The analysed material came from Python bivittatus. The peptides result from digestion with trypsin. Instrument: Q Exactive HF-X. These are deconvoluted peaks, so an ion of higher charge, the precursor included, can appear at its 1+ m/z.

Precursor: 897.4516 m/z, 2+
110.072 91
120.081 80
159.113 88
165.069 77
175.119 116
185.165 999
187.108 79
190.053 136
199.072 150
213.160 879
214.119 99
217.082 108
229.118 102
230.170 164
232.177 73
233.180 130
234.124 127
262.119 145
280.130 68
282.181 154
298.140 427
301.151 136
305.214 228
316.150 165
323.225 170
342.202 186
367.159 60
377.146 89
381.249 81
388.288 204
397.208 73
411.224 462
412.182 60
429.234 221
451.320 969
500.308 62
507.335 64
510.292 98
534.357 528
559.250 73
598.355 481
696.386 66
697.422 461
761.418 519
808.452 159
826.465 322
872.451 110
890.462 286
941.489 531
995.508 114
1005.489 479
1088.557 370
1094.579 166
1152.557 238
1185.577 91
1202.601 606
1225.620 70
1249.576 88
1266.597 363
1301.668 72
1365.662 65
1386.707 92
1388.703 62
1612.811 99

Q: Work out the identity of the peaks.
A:
a(2)	185.165
y(1)	451.320
b(2)	213.160
y(7)-64	1202.601
y(5)-64	941.489
y(2)-64	534.357
y(3)	761.418
y(2)	598.355
y(5)	1005.489
b(4)-18	411.224
y(3)-64	697.422
int(VES-18)	298.140
y(6)-64	1088.557
y(7)	1266.597
y(4)-64	826.465
y(4)	890.462
y(6)	1152.557
whole tag	305.214
b(4)	429.234
b(3)	342.202
int(VES)	316.150
int(ES-18)	199.072
int(NF)	262.119
int(SVN)	301.151
int(NF-28)	234.124
y(4)-18	872.451
int(ES)	217.082
int(VE)	229.118
int(VN)	214.119
b(5)-18	510.292
int(NFD)	377.146
int(SV-28)	159.113
y(7)-17	1249.576
immonium F	120.081
int(SV)	187.108
y(8)-64	1301.668
y(8)	1365.662
y(9)-64	1388.703

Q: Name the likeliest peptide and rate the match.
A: LVESVNFDEYM(ox)K(tmtpro)
Conf.: near certain, 99%

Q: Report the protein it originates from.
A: Fatty acid-binding protein, heart (LOC103048837, A0A9F5MPM9), residues 11 to 22.